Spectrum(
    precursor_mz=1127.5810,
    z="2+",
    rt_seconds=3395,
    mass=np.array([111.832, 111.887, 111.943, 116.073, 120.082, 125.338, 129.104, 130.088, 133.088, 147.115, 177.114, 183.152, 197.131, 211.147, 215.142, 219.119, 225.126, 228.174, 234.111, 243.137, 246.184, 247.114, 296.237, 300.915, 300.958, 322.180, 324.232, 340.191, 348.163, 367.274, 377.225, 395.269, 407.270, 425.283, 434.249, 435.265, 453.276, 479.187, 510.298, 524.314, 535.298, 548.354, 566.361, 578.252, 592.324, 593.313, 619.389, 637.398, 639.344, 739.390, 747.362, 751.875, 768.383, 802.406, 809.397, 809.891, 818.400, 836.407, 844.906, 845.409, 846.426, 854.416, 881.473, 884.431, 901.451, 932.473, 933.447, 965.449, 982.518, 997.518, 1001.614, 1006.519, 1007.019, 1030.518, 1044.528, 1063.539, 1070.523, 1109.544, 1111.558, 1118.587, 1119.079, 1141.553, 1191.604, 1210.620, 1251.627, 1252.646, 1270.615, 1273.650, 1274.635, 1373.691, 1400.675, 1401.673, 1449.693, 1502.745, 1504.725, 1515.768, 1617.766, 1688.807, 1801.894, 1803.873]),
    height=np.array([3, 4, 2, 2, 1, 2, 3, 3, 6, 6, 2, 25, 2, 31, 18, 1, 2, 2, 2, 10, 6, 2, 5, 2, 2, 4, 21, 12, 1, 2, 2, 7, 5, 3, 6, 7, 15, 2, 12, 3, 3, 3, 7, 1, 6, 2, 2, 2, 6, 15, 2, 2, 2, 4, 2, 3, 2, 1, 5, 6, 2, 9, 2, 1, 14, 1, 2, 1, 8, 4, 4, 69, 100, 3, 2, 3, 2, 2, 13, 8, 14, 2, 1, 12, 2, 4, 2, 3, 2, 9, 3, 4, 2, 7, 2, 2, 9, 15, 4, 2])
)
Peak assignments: 147.115 y1, 246.184 y2, 377.225 y3, 434.249 y4, 535.298 y5, 592.324 y6, 739.390 y7, 854.416 y8, 982.518 y9, 1111.558 y10, 1210.620 y11, 1373.691 y12, 1502.745 y13, 751.875 y13++, 1617.766 y14, 1688.807 y15, 844.906 y15++, 1801.894 y16, 901.451 y16++, 1006.519 y18++, 243.137 b2, 340.191 b3, 453.276 b4, 566.361 b5, 637.398 b6, 881.473 b8, 1515.768 b13, 129.104 y1-H2O, 130.088 y1-NH3, 228.174 y2-H2O, 836.407 y8-H2O, 997.518 y18-H2O++, 225.126 b2-H2O, 322.180 b3-H2O, 435.265 b4-H2O, 548.354 b5-H2O, 619.389 b6-H2O, 215.142 a2, 425.283 a4, 1118.587 parent-H2O++, 1119.079 parent-NH3++, 183.152 int(IP-CO), 211.147 int(IP), 324.232 int(IPI), 395.269 int(PIIA), 510.298 int(PIIAD), 639.344 int(PIIADE), 120.082 imm F, 845.409 y15++ M+1, 1007.019 y18++ M+1
First choice: EIPIIADEYVEKDFGTGMVK
Confidence: almost certain, 99%
Runners-up: none in contention
Modifications: none | Molecular formula: C102H160N22O33S | Precursor error: +10.4 ppm | Intensity explained: 82% | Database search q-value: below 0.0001 | Observed mass: 2253.147 Da

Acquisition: Experimental condition: material: bacterial cells; medium: meat simulation medium; time: exponential growth phase. Digestion enzyme: trypsin. MS/MS on Q Exactive HF-X, fragmentation by HCD.